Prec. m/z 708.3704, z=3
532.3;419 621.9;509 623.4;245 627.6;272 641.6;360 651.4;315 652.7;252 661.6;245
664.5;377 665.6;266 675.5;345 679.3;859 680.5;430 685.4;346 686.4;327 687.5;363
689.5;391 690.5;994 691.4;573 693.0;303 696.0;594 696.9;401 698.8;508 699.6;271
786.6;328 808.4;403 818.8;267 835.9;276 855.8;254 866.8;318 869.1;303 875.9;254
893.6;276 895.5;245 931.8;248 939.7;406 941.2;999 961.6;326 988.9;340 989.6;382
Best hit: ELPIVADSYVDLEFGTGAVK
Probability correct: 90%
Alternative assignments: -
Modified residues: none
Intensity explained: 30%
Bonds covered: 9 of 19
Measured neutral mass: 2122.089 Da
Order taken from the database: E1-L2, P3-I4, D7-L12, G15-T16, G17-A18, V19-K20
Peak assignments: 532.3 is y6, 623.4 is b6, 679.3 is y7, 680.5 is y7 13C, 786.6 is y15++, 808.4 is y8, 835.9 is y16++, 875.9 is b16++, 939.7 is b18++, 941.2 is y18++

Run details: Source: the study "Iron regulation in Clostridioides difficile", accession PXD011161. Sampled organism(s): Clostridioides difficile 050-P50-2011. Sample conditions: material: cells (cytoplasmic proteome); genotype: wild type; treatment: low iron; dose: 0.2 µM iron; time: exponential growth phase; medium: Clostridium difficile minimal medium (CDMM). The sample was digested using trypsin. Fragmentation by CID; spectra measured on LTQ Orbitrap Elite. Low-resolution MS/MS; allow 0.5 m/z on fragment masses.